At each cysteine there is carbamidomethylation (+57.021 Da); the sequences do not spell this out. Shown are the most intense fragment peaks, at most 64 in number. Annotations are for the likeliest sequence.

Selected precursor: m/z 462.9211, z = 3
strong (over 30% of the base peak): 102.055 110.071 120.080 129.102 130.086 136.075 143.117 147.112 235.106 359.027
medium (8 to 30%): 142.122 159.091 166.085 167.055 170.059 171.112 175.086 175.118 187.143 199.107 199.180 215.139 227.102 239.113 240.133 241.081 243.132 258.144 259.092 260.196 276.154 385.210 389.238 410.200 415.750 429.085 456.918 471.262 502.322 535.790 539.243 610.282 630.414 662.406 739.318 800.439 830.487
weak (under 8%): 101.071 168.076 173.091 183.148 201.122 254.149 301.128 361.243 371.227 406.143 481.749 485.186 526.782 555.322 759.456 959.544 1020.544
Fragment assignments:
y1 +K: 147.112
y2 +E: 276.154
y3 +L: 389.238
y4 +I: 502.322
y5 +K: 630.414
y6 +E: 759.456
y7 +A: 830.487
y7++: 415.750
y8 +E: 959.544
y1-H2O: 129.102
y1-NH3: 130.086
y2-H2O: 258.144
y3-H2O: 371.227
y8-H2O++: 471.262
y9-H2O++: 535.790
b2-H2O: 168.076
b4-H2O: 410.200
b5-H2O: 539.243
b6-H2O: 610.282
b7-H2O: 739.318
a1: 101.071
prec-H2O+++: 456.918
imm. E: 102.055
Best candidate: QGLEEAEKILEK [confident]
Modifications: none; Elemental formula: C60H103N15O22; Share of listed intensity explained: 41%; Bond coverage: 8 of 11; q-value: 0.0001; Source protein: F-actin cross-linking protein (MEDL_7186, A0A8S3Q5J1); Neutral mass: 1385.741 Da; Residues the ladder does not order: Q1-E4

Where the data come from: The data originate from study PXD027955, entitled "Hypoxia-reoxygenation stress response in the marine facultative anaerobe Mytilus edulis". Species of origin: Mytilus edulis. Sample details: material: digestive gland mitochondria; extract: phosphoprotein enrichment; treatment: normoxic control. Protease: trypsin. Acquisition was done on Q Exactive.